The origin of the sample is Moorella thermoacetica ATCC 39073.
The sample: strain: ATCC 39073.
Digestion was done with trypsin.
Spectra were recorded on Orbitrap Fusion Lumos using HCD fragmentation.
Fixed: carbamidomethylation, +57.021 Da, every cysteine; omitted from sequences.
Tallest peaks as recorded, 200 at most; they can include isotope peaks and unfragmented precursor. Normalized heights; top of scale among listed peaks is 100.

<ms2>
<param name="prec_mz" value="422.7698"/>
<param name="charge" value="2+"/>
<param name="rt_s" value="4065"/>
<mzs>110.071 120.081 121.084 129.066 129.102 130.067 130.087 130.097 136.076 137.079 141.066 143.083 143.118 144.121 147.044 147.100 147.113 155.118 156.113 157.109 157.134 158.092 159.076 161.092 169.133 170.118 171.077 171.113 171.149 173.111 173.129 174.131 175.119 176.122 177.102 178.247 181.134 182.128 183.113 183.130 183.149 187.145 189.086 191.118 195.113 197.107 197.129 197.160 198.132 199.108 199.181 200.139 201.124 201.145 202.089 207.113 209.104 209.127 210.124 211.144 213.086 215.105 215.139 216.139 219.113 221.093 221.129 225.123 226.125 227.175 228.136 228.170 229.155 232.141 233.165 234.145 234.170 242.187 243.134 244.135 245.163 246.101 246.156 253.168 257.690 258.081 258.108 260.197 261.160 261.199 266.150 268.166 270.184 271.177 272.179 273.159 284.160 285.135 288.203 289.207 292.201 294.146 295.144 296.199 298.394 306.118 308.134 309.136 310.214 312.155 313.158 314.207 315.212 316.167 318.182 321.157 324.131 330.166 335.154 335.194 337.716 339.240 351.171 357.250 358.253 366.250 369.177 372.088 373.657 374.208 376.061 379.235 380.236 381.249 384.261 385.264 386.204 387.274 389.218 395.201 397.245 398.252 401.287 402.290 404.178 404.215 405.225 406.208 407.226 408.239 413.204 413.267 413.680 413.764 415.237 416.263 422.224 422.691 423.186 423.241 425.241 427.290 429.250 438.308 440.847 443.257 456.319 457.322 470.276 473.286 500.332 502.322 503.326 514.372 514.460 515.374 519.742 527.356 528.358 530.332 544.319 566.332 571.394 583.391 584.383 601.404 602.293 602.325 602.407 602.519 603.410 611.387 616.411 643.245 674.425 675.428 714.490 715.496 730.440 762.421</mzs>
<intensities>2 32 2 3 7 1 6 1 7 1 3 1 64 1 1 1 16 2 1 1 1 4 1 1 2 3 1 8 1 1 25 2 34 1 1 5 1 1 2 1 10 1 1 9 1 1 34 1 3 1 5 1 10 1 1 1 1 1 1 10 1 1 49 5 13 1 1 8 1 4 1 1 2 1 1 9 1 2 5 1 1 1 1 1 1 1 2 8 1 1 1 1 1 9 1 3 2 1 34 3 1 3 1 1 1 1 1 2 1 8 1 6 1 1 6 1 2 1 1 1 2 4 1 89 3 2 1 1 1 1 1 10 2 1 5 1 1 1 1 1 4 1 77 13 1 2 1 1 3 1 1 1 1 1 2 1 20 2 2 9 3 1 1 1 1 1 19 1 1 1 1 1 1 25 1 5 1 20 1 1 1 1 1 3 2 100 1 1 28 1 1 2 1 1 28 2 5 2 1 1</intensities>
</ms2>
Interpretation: GLFAVPLK (prob. 0.95)
Modifications: none; Chemical formula: C42H69N9O9; Calculated monoisotopic mass: 843.5218 Da; Precursor error: +3.8 ppm; Intensity explained: 31%; Bond coverage: 6 of 7; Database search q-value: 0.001; Neutral mass: 843.525 Da
Assigned peaks: y1+ (147.11) | y2+ (260.20) | y3+ (357.25) | y4+ (456.32) | y5+ (527.36) | y6+ (674.43) | y6++ (337.72) | b2+ (171.11) | b3+ (318.18) | b4+ (389.22) | y1-H2O+ (129.10) | y1-NH3+ (130.09) | y2-H2O+ (242.19) | y3-H2O+ (339.24) | y4-H2O+ (438.31) | b5-H2O+ (470.28) | a2+ (143.12) | internal AVP (268.17) | internal VPL (310.21) | internal AVPL (381.25) | internal FAVP (415.24) | immonium F (120.08) | immonium F 13C (121.08) | a2+ 13C (144.12) | y2+ 13C (261.20) | y3+ 13C (358.25) | y4+ 13C (457.32) | y5+ 13C (528.36) | y6+ 13C (675.43)